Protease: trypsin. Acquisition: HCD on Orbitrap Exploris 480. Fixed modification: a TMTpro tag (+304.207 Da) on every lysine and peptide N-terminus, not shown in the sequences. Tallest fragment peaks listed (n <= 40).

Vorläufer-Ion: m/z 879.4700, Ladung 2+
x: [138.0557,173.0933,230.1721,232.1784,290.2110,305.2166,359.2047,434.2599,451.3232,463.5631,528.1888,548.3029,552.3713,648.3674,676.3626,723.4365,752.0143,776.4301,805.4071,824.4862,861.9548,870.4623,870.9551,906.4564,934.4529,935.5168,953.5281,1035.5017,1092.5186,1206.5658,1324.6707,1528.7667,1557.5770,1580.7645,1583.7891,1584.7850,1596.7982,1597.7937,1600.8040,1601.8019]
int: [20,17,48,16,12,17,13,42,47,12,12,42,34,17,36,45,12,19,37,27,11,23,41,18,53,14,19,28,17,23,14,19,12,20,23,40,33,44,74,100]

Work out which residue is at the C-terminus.
Lysine (K)

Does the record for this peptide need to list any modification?
No, there is none to report.

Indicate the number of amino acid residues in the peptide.
10 amino acid residues.

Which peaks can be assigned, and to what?
305.2166 (cleaved tag), 434.2599 (b1), 451.3232 (y1), 548.3029 (b2), 552.3713 (y2), 648.3674 (a3), 676.3626 (b3), 723.4365 (y4), 805.4071 (b4), 824.4862 (y5), 870.4623 (precursor-H2O 2+), 870.9551 (precursor-NH3 2+), 906.4564 (a5), 934.4529 (b5), 935.5168 (y6-H2O), 953.5281 (y6), 1035.5017 (b6), 1092.5186 (b7), 1206.5658 (b8), 1324.6707 (y9)

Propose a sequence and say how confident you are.
ENQEETGNTK
Assignment confidence: 0.99
Other contenders: -